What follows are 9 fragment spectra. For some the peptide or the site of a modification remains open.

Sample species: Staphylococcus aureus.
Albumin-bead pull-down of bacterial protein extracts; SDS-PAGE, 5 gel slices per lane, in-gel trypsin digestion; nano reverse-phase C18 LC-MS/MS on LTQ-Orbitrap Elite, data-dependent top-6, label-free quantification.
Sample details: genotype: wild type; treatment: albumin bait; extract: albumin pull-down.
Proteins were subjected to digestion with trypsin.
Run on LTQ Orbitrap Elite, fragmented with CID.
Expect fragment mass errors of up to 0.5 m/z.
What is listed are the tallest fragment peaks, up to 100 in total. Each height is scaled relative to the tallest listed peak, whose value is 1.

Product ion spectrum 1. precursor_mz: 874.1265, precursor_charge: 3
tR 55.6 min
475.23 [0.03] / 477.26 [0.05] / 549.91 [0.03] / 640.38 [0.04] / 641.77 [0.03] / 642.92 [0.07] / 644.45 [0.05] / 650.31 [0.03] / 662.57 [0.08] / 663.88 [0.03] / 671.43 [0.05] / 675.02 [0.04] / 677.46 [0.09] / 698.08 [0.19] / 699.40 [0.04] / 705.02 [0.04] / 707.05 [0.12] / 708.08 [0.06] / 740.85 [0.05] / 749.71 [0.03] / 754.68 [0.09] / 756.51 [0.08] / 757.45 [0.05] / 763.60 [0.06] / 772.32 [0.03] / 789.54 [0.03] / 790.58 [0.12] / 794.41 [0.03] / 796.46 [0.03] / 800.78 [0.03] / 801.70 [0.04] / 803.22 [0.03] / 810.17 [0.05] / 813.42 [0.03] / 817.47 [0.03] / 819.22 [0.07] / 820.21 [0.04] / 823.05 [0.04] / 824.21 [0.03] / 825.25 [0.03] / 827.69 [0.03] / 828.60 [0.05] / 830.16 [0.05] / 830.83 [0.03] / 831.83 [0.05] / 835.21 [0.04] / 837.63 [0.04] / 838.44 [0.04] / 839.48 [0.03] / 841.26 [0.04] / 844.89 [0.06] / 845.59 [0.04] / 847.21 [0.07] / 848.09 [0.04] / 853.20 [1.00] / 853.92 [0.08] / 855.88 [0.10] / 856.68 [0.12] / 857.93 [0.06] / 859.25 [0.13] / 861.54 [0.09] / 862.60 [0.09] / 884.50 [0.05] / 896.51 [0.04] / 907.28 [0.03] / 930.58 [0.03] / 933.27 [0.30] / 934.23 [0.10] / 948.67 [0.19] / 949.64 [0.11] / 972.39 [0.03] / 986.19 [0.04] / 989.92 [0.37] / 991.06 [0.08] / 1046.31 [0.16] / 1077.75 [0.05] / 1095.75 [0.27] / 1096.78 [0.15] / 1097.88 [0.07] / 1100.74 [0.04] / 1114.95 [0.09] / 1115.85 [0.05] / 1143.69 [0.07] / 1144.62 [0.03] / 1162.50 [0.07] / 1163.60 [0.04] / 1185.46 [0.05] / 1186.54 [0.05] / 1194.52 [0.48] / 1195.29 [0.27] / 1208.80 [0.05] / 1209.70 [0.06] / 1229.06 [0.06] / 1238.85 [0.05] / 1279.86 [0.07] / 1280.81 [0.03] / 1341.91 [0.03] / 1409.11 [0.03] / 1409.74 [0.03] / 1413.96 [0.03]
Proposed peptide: SM(+15.99)TGHLLGATGGIEAIFSALSIKDSK - 0.99
Backbone bonds with an ion: 15 of 25
Peak assignments: 662.57: b14-H2O 2+, 671.43: b14 2+, 677.46: y6, 698.08: b15-H2O 2+ or y21 3+, 705.02: y13 2+, 707.05: b15 2+, 754.68: b16-H2O 2+, 756.51: b7, 757.45: b7 M+1, 790.58: y7, 813.42: b8, 861.54: y8, 884.50: b9, 930.58: y9-H2O, 933.27: y19 2+, 948.67: y9, 949.64: y9 M+1, 989.92: y20 2+, 1046.31: y21 2+, 1095.75: y10, 1096.78: y10 M+1, 1114.95: y22 2+, 1194.52: b24 2+, 1208.80: y11, 1279.86: y12, 1280.81: y12 M+1

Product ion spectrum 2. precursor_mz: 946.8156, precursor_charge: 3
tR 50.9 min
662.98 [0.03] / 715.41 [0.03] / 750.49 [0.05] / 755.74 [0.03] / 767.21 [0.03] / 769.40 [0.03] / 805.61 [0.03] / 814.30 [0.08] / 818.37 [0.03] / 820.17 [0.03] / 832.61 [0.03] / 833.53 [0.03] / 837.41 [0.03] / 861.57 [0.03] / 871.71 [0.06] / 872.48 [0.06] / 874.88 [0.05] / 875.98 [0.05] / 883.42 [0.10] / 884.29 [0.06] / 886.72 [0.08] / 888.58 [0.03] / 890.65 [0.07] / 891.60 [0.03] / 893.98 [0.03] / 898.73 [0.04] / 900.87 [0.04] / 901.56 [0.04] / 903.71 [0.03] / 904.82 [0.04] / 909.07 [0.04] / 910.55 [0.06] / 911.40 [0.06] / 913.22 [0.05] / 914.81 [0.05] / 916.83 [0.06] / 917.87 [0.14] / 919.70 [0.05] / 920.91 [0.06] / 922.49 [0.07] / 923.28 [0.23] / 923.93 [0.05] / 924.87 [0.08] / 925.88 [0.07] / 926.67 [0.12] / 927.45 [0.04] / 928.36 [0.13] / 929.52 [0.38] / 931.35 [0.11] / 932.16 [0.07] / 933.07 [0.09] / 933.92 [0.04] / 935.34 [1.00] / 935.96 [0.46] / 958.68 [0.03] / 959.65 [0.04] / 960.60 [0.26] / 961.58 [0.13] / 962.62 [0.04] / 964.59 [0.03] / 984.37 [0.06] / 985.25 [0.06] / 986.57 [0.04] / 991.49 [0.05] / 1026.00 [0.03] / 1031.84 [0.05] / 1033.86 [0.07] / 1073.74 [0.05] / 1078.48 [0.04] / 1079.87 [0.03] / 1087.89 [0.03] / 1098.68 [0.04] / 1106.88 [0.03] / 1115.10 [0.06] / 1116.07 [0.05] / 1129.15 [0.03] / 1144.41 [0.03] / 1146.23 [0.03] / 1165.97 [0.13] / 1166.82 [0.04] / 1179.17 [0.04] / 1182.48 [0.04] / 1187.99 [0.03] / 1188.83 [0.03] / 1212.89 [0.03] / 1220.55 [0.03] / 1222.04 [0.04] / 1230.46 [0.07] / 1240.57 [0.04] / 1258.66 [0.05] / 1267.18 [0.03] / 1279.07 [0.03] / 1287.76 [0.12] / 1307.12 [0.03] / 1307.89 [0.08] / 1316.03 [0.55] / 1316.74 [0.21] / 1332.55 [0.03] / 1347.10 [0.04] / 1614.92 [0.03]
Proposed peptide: AHGNETYVLLNNTSHNIPLGWFNVK - 0.99
Backbone bonds with an ion: 8 of 24
Peak assignments: 750.49: y6, 814.30: y14 2+, 883.42: b16 2+, 923.28: y24 3+, 931.35: b17-H2O 2+ or b17-NH3 2+, 960.60: y8, 961.58: y8 M+1, 1098.68: b10, 1165.97: y20 2+, 1316.03: y23 2+

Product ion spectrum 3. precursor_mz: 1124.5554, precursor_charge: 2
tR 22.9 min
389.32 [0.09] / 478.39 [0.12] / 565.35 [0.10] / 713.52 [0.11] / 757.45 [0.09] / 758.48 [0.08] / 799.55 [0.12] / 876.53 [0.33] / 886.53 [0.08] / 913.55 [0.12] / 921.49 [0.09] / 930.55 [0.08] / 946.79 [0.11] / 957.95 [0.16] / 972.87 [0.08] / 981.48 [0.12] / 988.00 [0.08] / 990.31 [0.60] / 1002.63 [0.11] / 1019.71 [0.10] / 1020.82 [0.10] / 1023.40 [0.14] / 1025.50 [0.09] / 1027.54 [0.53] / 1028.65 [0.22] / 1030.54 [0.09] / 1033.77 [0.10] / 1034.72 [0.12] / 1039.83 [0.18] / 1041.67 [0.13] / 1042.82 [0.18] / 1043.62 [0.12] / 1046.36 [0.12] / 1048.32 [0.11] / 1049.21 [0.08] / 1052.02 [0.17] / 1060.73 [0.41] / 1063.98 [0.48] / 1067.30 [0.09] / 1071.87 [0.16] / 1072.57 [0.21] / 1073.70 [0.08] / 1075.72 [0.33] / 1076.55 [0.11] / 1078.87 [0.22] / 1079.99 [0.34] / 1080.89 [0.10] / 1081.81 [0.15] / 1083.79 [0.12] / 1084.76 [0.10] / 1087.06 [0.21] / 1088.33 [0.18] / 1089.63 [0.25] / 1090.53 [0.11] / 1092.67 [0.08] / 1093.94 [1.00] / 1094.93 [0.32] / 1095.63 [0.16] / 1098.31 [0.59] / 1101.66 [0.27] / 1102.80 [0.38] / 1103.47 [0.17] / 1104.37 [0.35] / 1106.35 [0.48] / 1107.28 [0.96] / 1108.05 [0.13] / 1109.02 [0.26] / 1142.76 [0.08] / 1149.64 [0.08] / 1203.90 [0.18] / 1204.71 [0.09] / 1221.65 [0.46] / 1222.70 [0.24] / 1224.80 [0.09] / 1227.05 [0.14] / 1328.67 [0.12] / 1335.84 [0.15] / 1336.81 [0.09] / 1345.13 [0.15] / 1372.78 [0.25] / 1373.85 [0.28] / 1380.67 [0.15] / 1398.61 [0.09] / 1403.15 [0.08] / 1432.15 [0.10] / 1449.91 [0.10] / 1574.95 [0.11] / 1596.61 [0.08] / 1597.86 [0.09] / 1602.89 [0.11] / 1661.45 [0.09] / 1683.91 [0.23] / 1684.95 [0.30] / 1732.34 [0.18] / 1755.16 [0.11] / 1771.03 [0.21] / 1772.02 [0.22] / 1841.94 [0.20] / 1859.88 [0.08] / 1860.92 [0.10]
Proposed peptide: IGVHASSFNNPTFTEEQNKK - 0.99
Backbone bonds with an ion: 10 of 19
Peak assignments: 389.32: y3 or b4-H2O, 478.39: b5, 565.35: b6, 757.45: y6-H2O, 799.55: b8, 876.53: y7, 913.55: b9, 921.49: y16 2+ or b17-H2O 2+, 990.31: y17 2+, 1027.54: b10, 1028.65: b10 M+1, 1039.83: y18 2+, 1221.65: y10, 1222.70: y10 M+1, 1335.84: y11, 1336.81: y11 M+1, 1372.78: b13, 1449.91: y12, 1602.89: b15, 1683.91: y14, 1684.95: y14 M+1, 1771.03: y15, 1772.02: y15 M+1, 1841.94: y16 or b17-H2O, 1859.88: b17, 1860.92: b17 M+1

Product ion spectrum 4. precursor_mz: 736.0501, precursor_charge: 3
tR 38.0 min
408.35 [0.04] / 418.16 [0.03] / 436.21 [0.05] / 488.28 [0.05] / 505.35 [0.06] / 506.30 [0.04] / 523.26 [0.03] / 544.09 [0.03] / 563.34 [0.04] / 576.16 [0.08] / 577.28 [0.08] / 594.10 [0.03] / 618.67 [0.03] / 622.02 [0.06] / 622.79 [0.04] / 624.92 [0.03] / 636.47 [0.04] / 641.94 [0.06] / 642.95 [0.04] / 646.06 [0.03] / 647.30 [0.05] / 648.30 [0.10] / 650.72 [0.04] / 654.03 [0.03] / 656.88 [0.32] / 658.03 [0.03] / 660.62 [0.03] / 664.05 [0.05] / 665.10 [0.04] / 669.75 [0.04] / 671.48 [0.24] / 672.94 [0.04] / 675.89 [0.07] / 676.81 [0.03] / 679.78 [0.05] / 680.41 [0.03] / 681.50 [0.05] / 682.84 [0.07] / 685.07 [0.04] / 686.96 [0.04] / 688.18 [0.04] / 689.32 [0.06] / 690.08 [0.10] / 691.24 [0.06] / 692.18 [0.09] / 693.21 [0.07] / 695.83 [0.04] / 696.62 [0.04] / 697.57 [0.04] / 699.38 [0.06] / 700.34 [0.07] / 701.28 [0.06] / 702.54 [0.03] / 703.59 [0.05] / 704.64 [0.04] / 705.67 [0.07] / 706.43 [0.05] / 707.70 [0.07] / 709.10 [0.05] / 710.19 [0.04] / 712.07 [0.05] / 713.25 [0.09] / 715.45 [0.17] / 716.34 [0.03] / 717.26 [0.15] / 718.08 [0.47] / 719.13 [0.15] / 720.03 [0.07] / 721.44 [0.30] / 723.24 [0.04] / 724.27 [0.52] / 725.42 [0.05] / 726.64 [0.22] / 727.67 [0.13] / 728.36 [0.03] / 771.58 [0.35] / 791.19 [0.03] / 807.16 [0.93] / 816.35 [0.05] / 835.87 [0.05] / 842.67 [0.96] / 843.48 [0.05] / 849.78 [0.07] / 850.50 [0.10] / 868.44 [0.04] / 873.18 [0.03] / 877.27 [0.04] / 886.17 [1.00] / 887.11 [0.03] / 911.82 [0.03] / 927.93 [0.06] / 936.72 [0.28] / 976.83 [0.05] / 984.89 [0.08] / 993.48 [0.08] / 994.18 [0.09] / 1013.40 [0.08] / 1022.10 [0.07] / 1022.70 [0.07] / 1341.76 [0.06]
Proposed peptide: YGNTSAASIPLSIDQELKNGK - 0.99
Backbone bonds with an ion: 6 of 20
Peak assignments: 436.21: b4, 523.26: b5, 576.16: b6-H2O, 594.10: b6, 648.30: b7-NH3, 671.48: y12 2+, 771.58: y14 2+, 807.16: y15 2+, 842.67: y16 2+, 886.17: y17 2+, 936.72: y18 2+, 984.89: y19-H2O 2+ or y19-NH3 2+, 1013.40: y20-H2O 2+ or y20-NH3 2+, 1341.76: y12

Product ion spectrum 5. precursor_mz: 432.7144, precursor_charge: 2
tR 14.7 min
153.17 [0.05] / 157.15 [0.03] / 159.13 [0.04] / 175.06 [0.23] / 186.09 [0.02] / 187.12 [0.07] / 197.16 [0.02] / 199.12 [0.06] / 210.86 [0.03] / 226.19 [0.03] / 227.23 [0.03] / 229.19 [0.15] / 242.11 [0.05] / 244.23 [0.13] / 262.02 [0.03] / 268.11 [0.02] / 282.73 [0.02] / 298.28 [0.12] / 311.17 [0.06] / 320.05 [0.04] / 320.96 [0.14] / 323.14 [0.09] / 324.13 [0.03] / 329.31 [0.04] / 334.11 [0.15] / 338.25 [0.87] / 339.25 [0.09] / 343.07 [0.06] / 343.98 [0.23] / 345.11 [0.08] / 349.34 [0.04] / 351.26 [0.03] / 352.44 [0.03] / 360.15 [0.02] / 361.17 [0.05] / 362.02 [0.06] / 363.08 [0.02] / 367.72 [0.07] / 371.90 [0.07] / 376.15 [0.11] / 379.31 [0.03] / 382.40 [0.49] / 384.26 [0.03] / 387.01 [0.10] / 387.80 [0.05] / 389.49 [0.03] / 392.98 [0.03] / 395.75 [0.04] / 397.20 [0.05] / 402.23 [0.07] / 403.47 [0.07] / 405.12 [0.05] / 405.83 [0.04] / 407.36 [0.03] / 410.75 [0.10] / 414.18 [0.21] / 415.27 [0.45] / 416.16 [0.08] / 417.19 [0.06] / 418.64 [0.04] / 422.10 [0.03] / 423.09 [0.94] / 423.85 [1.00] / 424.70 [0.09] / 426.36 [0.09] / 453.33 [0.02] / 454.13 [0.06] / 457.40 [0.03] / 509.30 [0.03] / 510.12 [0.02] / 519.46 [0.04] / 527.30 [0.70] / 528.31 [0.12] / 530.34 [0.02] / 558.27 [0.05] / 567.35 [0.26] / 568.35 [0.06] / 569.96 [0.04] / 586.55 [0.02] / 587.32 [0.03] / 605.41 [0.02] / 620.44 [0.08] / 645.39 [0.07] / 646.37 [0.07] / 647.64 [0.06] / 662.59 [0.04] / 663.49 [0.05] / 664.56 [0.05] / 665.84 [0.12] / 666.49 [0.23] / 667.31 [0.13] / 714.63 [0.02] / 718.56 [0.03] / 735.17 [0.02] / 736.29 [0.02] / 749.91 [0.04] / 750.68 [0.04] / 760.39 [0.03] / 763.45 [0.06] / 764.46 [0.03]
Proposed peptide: TPVNDYR - 0.99
Backbone bonds with an ion: 6 of 6
Peak assignments: 157.15: y1-H2O, 175.06: y1, 199.12: b2, 298.28: b3, 338.25: y2, 382.40: y6 2+, 423.85: prec-H2O 2+, 453.33: y3, 509.30: b5-H2O, 527.30: b5, 528.31: b5 M+1, 567.35: y4, 568.35: y4 M+1, 666.49: y5, 667.31: y5 M+1, 763.45: y6, 764.46: y6 M+1

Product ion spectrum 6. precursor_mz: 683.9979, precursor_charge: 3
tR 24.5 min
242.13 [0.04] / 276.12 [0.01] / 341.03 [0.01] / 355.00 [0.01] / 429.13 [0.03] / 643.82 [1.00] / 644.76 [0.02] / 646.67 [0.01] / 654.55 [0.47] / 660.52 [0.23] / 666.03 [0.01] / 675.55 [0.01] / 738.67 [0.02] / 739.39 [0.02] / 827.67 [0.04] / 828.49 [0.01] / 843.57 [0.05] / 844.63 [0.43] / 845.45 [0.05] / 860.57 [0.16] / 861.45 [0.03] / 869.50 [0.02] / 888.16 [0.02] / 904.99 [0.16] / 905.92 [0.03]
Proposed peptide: unknown

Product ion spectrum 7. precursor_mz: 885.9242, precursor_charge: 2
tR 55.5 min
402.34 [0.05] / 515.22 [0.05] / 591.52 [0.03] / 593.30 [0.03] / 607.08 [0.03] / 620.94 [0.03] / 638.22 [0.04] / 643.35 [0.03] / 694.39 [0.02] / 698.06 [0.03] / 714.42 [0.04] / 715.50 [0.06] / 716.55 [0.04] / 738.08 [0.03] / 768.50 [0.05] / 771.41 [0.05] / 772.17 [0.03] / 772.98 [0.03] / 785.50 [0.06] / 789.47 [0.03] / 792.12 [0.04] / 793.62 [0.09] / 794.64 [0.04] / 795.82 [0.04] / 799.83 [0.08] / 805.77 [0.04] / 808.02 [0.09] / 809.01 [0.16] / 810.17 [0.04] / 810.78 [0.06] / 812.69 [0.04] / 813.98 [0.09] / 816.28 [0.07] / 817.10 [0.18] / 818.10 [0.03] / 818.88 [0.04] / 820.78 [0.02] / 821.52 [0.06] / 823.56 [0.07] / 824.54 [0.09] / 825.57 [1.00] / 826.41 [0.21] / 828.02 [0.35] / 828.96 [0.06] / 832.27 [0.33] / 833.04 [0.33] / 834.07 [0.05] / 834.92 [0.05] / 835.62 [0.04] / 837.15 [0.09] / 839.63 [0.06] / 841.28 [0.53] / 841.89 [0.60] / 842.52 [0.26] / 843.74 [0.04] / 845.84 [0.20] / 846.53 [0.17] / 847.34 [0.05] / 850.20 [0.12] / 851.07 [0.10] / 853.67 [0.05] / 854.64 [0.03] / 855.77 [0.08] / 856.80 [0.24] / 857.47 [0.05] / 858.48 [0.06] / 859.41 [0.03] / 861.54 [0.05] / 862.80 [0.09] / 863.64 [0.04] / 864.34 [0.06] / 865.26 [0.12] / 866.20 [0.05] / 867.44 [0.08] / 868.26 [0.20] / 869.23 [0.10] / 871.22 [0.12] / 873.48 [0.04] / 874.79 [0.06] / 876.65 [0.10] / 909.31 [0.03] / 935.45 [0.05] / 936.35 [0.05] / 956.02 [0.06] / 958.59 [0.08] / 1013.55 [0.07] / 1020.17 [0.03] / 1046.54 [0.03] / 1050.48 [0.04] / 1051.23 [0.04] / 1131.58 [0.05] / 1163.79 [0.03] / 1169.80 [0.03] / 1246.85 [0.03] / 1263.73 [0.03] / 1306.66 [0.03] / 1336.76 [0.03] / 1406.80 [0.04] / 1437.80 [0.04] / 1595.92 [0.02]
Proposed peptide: no reliable match

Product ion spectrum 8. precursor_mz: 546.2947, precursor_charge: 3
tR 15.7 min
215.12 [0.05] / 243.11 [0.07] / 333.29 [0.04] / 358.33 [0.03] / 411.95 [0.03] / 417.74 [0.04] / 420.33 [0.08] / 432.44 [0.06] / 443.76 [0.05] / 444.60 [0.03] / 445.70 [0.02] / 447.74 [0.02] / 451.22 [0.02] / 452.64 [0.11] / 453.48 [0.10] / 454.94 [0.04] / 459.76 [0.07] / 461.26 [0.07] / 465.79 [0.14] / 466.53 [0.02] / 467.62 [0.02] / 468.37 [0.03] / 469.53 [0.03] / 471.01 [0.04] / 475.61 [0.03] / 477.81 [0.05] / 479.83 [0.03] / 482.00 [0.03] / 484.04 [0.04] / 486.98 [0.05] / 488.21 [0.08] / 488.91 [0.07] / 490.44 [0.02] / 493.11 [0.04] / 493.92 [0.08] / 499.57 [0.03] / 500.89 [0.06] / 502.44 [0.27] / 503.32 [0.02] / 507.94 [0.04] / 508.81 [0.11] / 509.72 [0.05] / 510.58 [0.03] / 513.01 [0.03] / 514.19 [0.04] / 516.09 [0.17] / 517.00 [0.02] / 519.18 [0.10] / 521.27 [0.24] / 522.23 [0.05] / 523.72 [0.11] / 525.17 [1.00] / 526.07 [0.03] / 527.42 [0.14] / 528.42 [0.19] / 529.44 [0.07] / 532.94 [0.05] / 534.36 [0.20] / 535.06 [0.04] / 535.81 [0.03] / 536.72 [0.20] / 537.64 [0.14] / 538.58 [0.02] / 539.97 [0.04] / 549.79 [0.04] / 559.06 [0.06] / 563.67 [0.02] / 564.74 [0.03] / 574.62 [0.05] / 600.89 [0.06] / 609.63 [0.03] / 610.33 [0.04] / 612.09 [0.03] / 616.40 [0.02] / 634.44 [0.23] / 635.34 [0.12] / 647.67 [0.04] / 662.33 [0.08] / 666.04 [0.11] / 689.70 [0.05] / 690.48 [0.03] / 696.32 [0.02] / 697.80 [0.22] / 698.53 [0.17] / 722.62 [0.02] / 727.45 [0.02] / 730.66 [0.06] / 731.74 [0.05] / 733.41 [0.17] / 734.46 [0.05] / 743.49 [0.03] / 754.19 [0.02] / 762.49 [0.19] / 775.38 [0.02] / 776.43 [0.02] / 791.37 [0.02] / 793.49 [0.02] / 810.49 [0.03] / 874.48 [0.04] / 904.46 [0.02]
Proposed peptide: no peptide assigned

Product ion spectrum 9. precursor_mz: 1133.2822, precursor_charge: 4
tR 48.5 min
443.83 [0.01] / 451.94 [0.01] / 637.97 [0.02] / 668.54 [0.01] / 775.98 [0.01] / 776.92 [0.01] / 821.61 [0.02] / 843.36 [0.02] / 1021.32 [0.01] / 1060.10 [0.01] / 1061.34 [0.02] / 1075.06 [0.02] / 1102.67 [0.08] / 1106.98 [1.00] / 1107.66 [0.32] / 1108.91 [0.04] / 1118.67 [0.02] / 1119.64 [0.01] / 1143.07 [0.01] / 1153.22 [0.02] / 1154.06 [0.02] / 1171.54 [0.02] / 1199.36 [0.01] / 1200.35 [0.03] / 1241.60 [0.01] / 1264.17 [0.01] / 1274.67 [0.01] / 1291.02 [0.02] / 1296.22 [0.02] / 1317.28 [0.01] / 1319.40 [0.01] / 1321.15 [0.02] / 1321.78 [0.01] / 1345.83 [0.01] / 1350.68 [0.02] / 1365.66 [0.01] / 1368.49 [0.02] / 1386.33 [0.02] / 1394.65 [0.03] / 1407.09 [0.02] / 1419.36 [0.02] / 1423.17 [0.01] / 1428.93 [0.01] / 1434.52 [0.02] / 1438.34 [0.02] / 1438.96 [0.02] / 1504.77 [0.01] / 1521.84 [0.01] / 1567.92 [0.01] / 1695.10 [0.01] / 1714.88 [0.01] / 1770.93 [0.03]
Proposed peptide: unassigned